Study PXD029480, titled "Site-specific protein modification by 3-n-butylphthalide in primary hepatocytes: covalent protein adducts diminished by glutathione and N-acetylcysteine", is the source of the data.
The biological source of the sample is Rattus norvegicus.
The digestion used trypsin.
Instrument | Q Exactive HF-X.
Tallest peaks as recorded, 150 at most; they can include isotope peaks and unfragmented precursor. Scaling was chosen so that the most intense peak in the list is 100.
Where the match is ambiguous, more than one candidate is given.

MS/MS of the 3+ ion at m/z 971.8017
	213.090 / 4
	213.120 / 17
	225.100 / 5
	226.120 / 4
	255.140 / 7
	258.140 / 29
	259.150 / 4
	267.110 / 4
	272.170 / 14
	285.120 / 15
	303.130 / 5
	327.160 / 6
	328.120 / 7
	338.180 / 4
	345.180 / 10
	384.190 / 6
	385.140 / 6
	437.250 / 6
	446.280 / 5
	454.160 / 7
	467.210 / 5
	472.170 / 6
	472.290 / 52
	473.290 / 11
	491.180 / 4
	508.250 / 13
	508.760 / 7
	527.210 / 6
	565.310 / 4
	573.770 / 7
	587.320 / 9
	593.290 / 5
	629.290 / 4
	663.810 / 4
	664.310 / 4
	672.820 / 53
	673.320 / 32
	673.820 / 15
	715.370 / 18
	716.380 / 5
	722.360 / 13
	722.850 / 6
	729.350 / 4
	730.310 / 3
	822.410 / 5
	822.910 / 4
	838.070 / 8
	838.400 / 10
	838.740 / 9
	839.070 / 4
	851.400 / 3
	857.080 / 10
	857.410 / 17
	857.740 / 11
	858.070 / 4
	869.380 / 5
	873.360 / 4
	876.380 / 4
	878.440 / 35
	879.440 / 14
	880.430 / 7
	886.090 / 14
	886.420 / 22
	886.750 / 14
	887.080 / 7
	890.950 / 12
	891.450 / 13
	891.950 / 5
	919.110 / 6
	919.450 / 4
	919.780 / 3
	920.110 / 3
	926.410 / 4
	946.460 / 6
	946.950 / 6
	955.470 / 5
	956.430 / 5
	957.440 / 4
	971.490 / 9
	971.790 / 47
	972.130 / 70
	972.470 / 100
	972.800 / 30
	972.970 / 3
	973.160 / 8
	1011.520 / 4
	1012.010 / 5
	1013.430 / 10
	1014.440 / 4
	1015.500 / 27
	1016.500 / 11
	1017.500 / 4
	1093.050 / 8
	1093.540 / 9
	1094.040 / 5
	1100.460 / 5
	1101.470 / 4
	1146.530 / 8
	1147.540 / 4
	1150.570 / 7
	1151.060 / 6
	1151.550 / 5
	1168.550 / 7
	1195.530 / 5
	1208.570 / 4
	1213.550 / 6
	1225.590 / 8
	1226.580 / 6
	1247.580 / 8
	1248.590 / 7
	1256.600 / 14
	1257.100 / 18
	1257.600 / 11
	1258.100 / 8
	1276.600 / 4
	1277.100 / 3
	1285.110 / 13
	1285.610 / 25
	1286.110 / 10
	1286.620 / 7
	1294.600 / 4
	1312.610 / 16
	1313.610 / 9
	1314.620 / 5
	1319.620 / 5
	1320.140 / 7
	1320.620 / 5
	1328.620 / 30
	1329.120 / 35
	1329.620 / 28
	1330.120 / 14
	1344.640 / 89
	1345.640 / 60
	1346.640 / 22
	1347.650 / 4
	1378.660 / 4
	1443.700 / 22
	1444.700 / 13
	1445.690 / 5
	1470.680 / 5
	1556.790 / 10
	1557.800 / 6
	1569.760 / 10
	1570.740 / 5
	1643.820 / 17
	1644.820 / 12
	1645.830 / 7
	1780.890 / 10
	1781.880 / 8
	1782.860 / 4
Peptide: SAVSGPDDYLQHSIVPTMHYQDSLPR (confident, 99%)
Modifications: none | Chemical formula: C127H193N35O42S | Precursor mass error: +2.4 ppm | Matched intensity: 63% | Cleavages seen: 20 of 25 | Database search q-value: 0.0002 | Protein match: Carnitine O-palmitoyltransferase 2, mitochondrial (Cpt2, P18886) | Location: 26-51 | Species: Rattus norvegicus | Cleavage: one end was not made by the enzyme
Ion assignments:
m/z 225.100: int. HS
m/z 258.140: b3
m/z 272.170: y2
m/z 327.160: b4-18
m/z 338.180: int. HSI
m/z 345.180: b4
m/z 384.190: b5-18
m/z 437.250: int. HSIV
m/z 467.210: int. PTMH
m/z 472.290: y4
m/z 473.290: y4 isotope
m/z 491.180: int. PDDY
m/z 508.250: y8^2+
m/z 573.770: y9^2+
m/z 587.320: y5
m/z 663.810: y11-18^2+
m/z 664.310: y11-18^2+ isotope
m/z 672.820: y11^2+
m/z 673.320: y11^2+ isotope
m/z 673.820: y11^2+ 2nd isotope
m/z 715.370: y6
m/z 716.380: y6 isotope
m/z 722.360: y12^2+
m/z 822.410: y14^2+
m/z 822.910: y14^2+ isotope
m/z 878.440: y7
m/z 879.440: y7 isotope
m/z 886.090: y23^3+
m/z 886.420: y23^3+ isotope
m/z 886.750: y23^3+ 2nd isotope
m/z 887.080: y23^3+ 3rd isotope
m/z 890.950: y15^2+
m/z 891.450: y15^2+ isotope
m/z 891.950: y15^2+ 2nd isotope
m/z 919.110: y24^3+
m/z 919.450: y24^3+ isotope
m/z 919.780: y24^3+ 2nd isotope
m/z 920.110: y24^3+ 3rd isotope
m/z 946.460: y16-17^2+
m/z 1011.520: y17^2+
m/z 1015.500: y8
m/z 1016.500: y8 isotope
m/z 1017.500: y8 2nd isotope
m/z 1093.050: y18^2+
m/z 1146.530: y9
m/z 1147.540: y9 isotope
m/z 1150.570: y19^2+
m/z 1247.580: y10
m/z 1248.590: y10 isotope
m/z 1256.600: y21^2+
m/z 1257.100: y21^2+ isotope
m/z 1257.600: y21^2+ 2nd isotope
m/z 1258.100: y21^2+ 3rd isotope
m/z 1276.600: y22-17^2+
m/z 1277.100: y22-17^2+ isotope
m/z 1285.110: y22^2+
m/z 1285.610: y22^2+ isotope
m/z 1286.110: y22^2+ 2nd isotope
m/z 1286.620: y22^2+ 3rd isotope
m/z 1312.610: b24-18^2+
m/z 1319.620: y23-18^2+
m/z 1328.620: y23^2+
m/z 1329.120: y23^2+ isotope
m/z 1329.620: y23^2+ 2nd isotope
m/z 1330.120: y23^2+ 3rd isotope
m/z 1344.640: y11
m/z 1345.640: y11 isotope
m/z 1346.640: y11 2nd isotope
m/z 1347.650: y11 3rd isotope
m/z 1443.700: y12
m/z 1444.700: y12 isotope
m/z 1470.680: b14
m/z 1556.790: y13
m/z 1557.800: y13 isotope
m/z 1569.760: b15
m/z 1643.820: y14
m/z 1644.820: y14 isotope
m/z 1645.830: y14 2nd isotope
m/z 1780.890: y15
m/z 1781.880: y15 isotope